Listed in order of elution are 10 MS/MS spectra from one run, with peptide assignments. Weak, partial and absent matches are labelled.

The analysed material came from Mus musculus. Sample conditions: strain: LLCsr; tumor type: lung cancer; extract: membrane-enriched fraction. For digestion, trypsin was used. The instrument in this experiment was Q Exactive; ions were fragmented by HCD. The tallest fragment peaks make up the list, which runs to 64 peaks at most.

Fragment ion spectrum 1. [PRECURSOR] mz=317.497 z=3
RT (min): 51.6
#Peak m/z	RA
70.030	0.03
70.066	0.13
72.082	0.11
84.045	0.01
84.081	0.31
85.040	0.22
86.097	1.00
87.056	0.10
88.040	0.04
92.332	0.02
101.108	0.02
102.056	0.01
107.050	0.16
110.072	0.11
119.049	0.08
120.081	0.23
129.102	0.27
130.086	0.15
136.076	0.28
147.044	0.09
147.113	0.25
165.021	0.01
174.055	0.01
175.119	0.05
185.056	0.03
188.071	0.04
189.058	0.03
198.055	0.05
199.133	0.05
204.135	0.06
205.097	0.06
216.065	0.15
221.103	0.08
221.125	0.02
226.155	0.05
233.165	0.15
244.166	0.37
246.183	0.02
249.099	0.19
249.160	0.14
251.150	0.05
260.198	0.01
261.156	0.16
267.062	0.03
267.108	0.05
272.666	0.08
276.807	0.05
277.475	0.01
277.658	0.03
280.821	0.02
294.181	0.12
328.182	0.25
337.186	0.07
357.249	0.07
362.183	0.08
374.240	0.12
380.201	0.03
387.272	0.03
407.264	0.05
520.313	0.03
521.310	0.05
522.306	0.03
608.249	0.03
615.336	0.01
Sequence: NYEHLFK (very strong, 99%)
Calculated monoisotopic mass: 949.4658 Da
Intensity explained: 55%
Bonds covered: 5 of 6
Residues the ladder does not order: N1-Y2
Peak assignments:
- imm. E-H2O, 84.045
- imm. K-NH3, 84.081
- imm. L/I, 86.097
- a(1), 87.056
- imm. K, 101.108
- imm. E, 102.056
- imm. H, 110.072
- imm. F, 120.081
- y(1)-H2O, 129.102
- y(1)-NH3, 130.086
- imm. Y, 136.076
- y(1), 147.113
- y(3)++, 204.135
- EH-H2O internal, 249.099
- HL internal, 251.150
- EH internal, 267.108
- y(4)++, 272.666
- y(2), 294.181
- y(5)-H2O++, 328.182
- y(5)++, 337.186
- y(3), 407.264

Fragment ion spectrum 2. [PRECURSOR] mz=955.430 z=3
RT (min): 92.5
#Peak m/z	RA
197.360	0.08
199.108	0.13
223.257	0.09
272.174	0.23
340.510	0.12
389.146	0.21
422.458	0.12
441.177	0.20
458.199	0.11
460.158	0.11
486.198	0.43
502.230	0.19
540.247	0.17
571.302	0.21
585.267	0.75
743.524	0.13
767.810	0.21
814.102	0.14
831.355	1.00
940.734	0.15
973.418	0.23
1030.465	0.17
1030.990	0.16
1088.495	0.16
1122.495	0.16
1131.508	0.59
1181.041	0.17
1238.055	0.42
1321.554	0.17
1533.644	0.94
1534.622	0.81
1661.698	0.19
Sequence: EPYNVSDWLVKPDSC[+57.0215]TNC[+57.0215]QGNQPR (strong, 90%)
Calculated monoisotopic mass: 2863.2654 Da
Intensity explained: 70%
Bonds covered: 10 of 23
Taxon: Mus musculus
Residues the ladder does not order: E1-Y3, S6-D7, W8-V10, P12-D13, S14-T16, N17-Q19, G20-Q22, P23-R24
Peak assignments:
- a(2), 199.108
- y(2), 272.174
- SDW internal, 389.146
- NC[+57.0215]QG internal, 460.158
- b(4)-H2O, 486.198
- SDWL internal, 502.230
- y(5), 571.302
- b(5)-H2O, 585.267
- y(14)++, 831.355
- y(8), 973.418
- y(17)++, 1030.465
- y(19)-H2O++, 1122.495
- y(19)++, 1131.508
- y(20)++, 1181.041
- y(21)++, 1238.055
- y(11), 1321.554
- y(13), 1533.644
- y(14), 1661.698

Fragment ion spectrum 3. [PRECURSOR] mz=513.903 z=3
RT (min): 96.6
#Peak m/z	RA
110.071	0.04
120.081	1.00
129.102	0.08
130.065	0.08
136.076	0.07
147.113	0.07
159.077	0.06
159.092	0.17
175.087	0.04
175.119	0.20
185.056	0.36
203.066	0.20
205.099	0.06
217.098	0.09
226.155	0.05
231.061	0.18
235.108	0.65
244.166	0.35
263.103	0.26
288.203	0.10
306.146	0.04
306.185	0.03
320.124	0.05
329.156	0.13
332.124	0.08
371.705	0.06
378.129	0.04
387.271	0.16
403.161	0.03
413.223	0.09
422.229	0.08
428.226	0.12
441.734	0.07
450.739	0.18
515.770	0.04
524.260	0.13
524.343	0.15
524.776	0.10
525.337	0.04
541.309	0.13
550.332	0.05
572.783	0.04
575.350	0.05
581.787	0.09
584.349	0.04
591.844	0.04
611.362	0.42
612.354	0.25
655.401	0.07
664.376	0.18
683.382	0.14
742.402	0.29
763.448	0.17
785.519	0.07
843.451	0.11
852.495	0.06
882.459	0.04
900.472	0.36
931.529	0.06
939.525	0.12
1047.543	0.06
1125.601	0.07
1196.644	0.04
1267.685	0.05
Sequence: DDFDFGTMSHVIR (very strong, 99%)
Calculated monoisotopic mass: 1538.6824 Da
Intensity explained: 57%
Bonds covered: 10 of 12
Taxon: Mus musculus
Residues the ladder does not order: S9-H10
Peak assignments:
- imm. H, 110.071
- imm. F, 120.081
- GT internal, 159.077
- y(1), 175.119
- a(2), 203.066
- FG internal, 205.099
- b(2), 231.061
- DF-CO internal, 235.108
- DF internal, 263.103
- y(2), 288.203
- FGT internal, 306.146
- y(5)++, 306.185
- DFG internal, 320.124
- y(6)++, 371.705
- b(3), 378.129
- y(3), 387.271
- y(7)-H2O++, 413.223
- y(7)++, 422.229
- y(8)-H2O++, 441.734
- y(8)++, 450.739
- y(10)-H2O++, 572.783
- y(10)++, 581.787
- y(5), 611.362
- y(6), 742.402
- y(7), 843.451
- y(8)-H2O, 882.459
- y(8), 900.472
- y(9), 1047.543

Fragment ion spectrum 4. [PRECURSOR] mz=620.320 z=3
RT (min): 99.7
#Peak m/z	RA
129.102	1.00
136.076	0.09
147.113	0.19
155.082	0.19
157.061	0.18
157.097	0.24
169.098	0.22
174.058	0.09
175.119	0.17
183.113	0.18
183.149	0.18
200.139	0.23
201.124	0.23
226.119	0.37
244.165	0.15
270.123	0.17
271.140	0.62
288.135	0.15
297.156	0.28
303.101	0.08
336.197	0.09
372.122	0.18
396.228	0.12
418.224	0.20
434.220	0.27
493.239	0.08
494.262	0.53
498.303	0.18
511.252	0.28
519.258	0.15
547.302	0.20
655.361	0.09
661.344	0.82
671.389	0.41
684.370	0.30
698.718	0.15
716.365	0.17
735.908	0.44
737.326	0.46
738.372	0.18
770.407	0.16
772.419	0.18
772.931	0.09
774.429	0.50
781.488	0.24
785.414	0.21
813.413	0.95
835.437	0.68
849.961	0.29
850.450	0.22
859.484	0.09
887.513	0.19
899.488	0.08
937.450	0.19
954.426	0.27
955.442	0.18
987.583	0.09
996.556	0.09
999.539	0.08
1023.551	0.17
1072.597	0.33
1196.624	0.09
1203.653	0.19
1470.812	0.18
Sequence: EWLDDKGQILNIQMR (very strong, 99%)
Calculated monoisotopic mass: 1857.9407 Da
Intensity explained: 19%
Bonds covered: 8 of 14
Taxon: Mus musculus
Residues the ladder does not order: E1-W2, L3-K6, G7-Q8, Q13-M14
Peak assignments:
- y(1), 175.119
- a(2), 288.135
- y(3), 434.220
- y(4), 547.302
- y(5), 661.344
- y(13)++, 772.419
- y(6), 774.429
- y(7), 887.513
- b(8)-H2O, 954.426
- y(9), 1072.597

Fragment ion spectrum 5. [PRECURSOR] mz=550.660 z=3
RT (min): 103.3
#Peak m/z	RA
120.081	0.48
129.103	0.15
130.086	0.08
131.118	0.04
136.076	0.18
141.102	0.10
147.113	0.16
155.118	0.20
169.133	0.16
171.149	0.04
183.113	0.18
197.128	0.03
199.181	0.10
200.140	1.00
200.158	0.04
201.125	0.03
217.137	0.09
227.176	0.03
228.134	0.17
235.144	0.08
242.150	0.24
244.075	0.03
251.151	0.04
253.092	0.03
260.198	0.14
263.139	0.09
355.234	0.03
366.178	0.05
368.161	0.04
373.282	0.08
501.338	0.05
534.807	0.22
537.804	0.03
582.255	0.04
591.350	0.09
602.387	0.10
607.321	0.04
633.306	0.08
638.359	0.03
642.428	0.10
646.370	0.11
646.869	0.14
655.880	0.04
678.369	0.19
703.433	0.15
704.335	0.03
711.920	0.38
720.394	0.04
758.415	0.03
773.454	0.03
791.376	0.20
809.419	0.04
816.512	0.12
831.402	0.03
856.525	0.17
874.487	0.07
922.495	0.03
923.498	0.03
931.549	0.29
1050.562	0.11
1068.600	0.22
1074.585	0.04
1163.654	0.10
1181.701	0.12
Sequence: NILQLHDLTTGALLK (very strong, 99%)
Calculated monoisotopic mass: 1648.9512 Da
Intensity explained: 56%
Bonds covered: 11 of 14
Taxon: Mus musculus
Residues the ladder does not order: N1-I2, L3-Q4, G11-A12
Peak assignments:
- y(1)-H2O, 129.103
- y(1)-NH3, 130.086
- y(1), 147.113
- IL-CO internal, 199.181
- a(2), 200.140
- IL internal, 227.176
- b(2), 228.134
- LQ internal, 242.150
- LH internal, 251.151
- HD internal, 253.092
- y(2), 260.198
- ILQ internal, 355.234
- LHD internal, 366.178
- y(3), 373.282
- y(5), 501.338
- y(10)++, 534.807
- y(11)++, 591.350
- y(6), 602.387
- y(12)-H2O++, 646.370
- y(12)-NH3++, 646.869
- y(7), 703.433
- y(13)++, 711.920
- y(8), 816.512
- y(9), 931.549
- y(10), 1068.600
- y(11), 1181.701

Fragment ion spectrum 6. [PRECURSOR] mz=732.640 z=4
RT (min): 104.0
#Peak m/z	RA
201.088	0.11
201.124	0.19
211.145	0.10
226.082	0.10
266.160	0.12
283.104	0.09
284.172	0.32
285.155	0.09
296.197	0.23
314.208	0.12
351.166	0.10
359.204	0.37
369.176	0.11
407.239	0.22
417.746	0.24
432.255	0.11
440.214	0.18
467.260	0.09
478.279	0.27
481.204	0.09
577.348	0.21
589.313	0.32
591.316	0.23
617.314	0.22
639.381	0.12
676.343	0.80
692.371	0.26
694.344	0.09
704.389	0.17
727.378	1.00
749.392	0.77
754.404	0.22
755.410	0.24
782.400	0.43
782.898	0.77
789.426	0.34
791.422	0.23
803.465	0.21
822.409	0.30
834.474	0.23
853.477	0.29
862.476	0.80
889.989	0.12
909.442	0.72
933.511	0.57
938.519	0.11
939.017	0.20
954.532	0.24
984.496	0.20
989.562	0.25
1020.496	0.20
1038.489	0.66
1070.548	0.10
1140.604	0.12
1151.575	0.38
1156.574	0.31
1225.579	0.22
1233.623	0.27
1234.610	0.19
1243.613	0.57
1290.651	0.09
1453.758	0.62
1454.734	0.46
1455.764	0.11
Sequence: AVVHAVDGIAENGIQPLSSSEVDELIHK (strong, 90%)
Calculated monoisotopic mass: 2926.5036 Da
Intensity explained: 49%
Bonds covered: 15 of 27
Residues the ladder does not order: A1-H4, E11-G13, I14-Q15, P16-L17, S19-E21, E24-I26, H27-K28
Peak assignments:
- AE internal, 201.088
- LS internal, 201.124
- PL internal, 211.145
- y(2)-H2O, 266.160
- y(2), 284.172
- NGI internal, 285.155
- b(4), 407.239
- b(10)++, 467.260
- b(5), 478.279
- b(6), 577.348
- b(13)++, 617.314
- y(5), 639.381
- b(7), 692.371
- y(13)++, 727.378
- b(8), 749.392
- y(6), 754.404
- y(14)-H2O++, 782.400
- y(14)-NH3++, 782.898
- y(7), 853.477
- b(9), 862.476
- b(10), 933.511
- y(10), 1156.574
- b(13), 1233.623
- y(11), 1243.613
- y(13), 1453.758
Apparently also in the isolation window: EPGSQPGTTTVTSYLSMVPSR [z=3] - y(3) 359.204, y(5) 589.313, y(6) 676.343, y(7) 789.426

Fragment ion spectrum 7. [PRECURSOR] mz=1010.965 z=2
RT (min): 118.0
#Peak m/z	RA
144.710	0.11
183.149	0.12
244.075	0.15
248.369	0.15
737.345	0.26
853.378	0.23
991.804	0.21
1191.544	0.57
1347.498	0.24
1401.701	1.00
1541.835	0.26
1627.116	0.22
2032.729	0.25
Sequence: C[+57.0215]TAEGTPLPEIDWMIC[+57.0215]K (weak, 60%)
Peak assignments:
- b(2)-H2O, 244.075
- y(5), 737.345
- y(9), 1191.544
- y(11), 1401.701

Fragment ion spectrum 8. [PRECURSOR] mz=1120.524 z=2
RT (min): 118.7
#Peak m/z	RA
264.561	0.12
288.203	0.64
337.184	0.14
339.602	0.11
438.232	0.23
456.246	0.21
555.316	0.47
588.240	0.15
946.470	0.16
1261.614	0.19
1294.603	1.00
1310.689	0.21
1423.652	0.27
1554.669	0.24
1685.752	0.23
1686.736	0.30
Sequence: TPVSAVMMEPEFQQDFDIR (strong, 90%)
Calculated monoisotopic mass: 2239.0289 Da
Intensity explained: 71%
Bonds covered: 6 of 18
Taxon: Mus musculus
Residues the ladder does not order: T1-A5, P10-D17, I18-R19
Peak assignments:
- y(2), 288.203
- b(5)-H2O, 438.232
- b(5), 456.246
- b(6), 555.316
- y(10), 1294.603
- y(11), 1423.652
- y(12), 1554.669
- y(13), 1685.752

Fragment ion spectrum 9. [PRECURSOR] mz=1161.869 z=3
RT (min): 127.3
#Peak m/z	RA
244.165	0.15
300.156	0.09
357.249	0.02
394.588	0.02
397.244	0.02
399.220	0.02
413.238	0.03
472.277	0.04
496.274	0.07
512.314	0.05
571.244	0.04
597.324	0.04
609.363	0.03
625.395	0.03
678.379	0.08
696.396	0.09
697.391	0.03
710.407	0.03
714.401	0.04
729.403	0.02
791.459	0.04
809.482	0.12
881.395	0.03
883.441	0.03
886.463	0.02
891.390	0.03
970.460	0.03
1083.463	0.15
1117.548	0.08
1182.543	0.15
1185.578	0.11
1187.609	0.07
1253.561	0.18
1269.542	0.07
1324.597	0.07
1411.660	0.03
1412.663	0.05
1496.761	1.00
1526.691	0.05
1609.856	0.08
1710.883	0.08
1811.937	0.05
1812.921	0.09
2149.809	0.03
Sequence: LLPPNSSSSSFSYQFSDLDSAAVDSDMYDLPK (strong, 90%)
Calculated monoisotopic mass: 3482.5712 Da
Intensity explained: 28%
Bonds covered: 12 of 31
Taxon: Mus musculus
Residues the ladder does not order: L1-S9, S10-F11, S12-L18, D24-S25, D26-Y28, P31-K32
Peak assignments:
- y(2), 244.165
- y(3), 357.249
- y(4), 472.277
- y(7), 881.395
- b(9), 883.441
- y(9), 1083.463
- b(11), 1117.548
- y(10), 1182.543
- y(11), 1253.561
- y(12), 1324.597
- y(13), 1411.660
- y(13) isotope, 1412.663
- y(14), 1526.691
Apparently also in the isolation window: LGEIVTTIPTIGFNVETVEYK [z=2] - b(3) 300.156, b(4) 413.238, b(7) 714.401, y(10) 1185.578, y(13) 1496.761, y(15) 1710.883, y(16) 1811.937

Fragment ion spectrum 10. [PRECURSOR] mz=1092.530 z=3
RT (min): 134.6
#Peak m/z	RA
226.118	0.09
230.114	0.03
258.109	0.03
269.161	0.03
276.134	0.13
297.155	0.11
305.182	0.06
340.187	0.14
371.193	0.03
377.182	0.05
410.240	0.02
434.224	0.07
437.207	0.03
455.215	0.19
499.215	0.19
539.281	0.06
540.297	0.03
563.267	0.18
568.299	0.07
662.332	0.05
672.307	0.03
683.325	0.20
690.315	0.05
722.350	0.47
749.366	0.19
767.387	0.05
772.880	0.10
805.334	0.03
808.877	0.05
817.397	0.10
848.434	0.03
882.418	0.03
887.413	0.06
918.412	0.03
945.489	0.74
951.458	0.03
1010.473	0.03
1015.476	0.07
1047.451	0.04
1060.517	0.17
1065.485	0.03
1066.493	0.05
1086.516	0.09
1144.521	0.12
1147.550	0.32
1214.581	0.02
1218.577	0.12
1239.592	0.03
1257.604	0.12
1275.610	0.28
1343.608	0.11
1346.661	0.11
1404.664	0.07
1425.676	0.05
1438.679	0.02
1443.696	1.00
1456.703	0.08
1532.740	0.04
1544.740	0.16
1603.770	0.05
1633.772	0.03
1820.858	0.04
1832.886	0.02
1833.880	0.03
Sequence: AQPLEDLDGFQELFQTPAGASDPVSVEESAK (very strong, 99%)
Calculated monoisotopic mass: 3274.5517 Da
Intensity explained: 86%
Bonds covered: 24 of 30
Taxon: Mus musculus
Residues the ladder does not order: A1-P3, D6-L7, G9-F10, S29-K31
Peak assignments:
- QP internal, 226.118
- QT internal, 230.114
- QE internal, 258.109
- a(3), 269.161
- FQ internal, 276.134
- b(3), 297.155
- y(3), 305.182
- PLE internal, 340.187
- QEL internal, 371.193
- FQT internal, 377.182
- b(4), 410.240
- y(4), 434.224
- PLED internal, 455.215
- PAGASD internal, 499.215
- b(5), 539.281
- y(5), 563.267
- PLEDL internal, 568.299
- y(6), 662.332
- PLEDLD internal, 683.325
- y(15)++, 722.350
- y(7), 749.366
- b(7), 767.387
- y(16)++, 772.880
- y(8), 848.434
- b(8), 882.418
- y(9), 945.489
- y(10), 1060.517
- b(10), 1086.516
- y(11), 1147.550
- b(11), 1214.581
- y(12), 1218.577
- y(13)-H2O, 1257.604
- y(13), 1275.610
- b(12), 1343.608
- y(14), 1346.661
- y(15)-H2O, 1425.676
- b(13)-H2O, 1438.679
- y(15), 1443.696
- b(13), 1456.703
- y(16), 1544.740
- b(14), 1603.770
- b(16), 1832.886
- b(16) isotope, 1833.880